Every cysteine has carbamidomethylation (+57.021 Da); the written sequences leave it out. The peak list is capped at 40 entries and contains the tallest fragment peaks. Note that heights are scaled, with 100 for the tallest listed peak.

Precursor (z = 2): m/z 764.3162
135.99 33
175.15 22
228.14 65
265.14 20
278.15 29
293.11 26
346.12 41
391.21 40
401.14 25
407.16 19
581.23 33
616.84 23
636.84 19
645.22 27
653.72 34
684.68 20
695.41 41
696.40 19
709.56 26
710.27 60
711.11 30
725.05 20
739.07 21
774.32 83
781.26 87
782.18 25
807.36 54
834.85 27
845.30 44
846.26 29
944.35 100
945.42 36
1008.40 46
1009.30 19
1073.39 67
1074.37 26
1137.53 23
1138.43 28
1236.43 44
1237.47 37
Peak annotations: 135.99 is imm(Y) | 175.15 is y(1) | 228.14 is b(2) | 391.21 is b(3) | 645.22 is y(4) | 774.32 is y(5) | 845.30 is y(6) | 846.26 is y(6) iso1 | 1008.40 is y(7) | 1009.30 is y(7) iso1 | 1137.53 is y(8)
What it could be:
* INYEYAEYCM(ox)R (prob. 99%)
PTMs: oxidation on M10 | Molecular formula: C66H94N16O22S2 | Monoisotopic mass: 1526.6170 Da | Precursor mass error: +0.6 ppm | Intensity explained: 29% | Cleavages seen: 7 of 10 | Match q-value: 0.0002 | Species: Trichodesmium erythraeum | Neutral mass: 1526.618 Da

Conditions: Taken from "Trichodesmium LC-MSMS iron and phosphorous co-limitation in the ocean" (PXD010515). The biological material was derived from Trichodesmium erythraeum IMS101. The peptides come from proteins digested with trypsin. Spectrometer: Orbitrap Fusion. Low-resolution MS/MS; allow 0.5 m/z on fragment masses.